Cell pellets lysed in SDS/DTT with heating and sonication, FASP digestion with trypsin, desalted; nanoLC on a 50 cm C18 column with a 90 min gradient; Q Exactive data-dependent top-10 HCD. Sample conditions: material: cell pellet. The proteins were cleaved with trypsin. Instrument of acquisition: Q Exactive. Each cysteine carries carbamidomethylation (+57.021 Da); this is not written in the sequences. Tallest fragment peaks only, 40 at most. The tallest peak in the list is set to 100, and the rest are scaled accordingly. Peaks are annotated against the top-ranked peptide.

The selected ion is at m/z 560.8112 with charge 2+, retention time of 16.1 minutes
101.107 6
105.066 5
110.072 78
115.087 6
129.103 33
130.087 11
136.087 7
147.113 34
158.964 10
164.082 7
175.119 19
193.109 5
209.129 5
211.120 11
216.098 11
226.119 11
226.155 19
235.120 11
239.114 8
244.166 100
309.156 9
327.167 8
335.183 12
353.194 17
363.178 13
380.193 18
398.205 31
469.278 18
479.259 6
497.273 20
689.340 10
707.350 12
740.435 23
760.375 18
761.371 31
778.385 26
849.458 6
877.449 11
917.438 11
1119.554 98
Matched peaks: 147.113 -> y1+ | 244.166 -> y2+ | 740.435 -> y8+ | 707.350 -> b8+ | 778.385 -> b9+ | 877.449 -> b10+ | 129.103 -> y1-H2O+ | 130.087 -> y1-NH3+ | 226.155 -> y2-H2O+ | 226.119 -> b3-H2O+ | 363.178 -> b4-H2O+ | 689.340 -> b8-H2O+ | 760.375 -> b9-H2O+ | 115.087 -> a2+ | 849.458 -> a10+ | 211.120 -> internal TH-CO | 235.120 -> internal HP | 239.114 -> internal TH | 327.167 -> internal PAGT | 398.205 -> internal PAGTA | 497.273 -> internal PAGTAV | 101.107 -> Imm-K | 110.072 -> Imm-H
Likeliest peptide: AATHPAGTAVPK
Estimated probability: 90%
Theoretical neutral mass: 1119.6037 Da | Mass error: +3.7 ppm | Cleavages seen: 5 of 11 | Protein: Trans-2-enoyl-CoA reductase [NADH] (fabV, A0AA87NUI4) | Residues: 35-46 | Order not fixed by the main ion series: A1-H4, P5-T8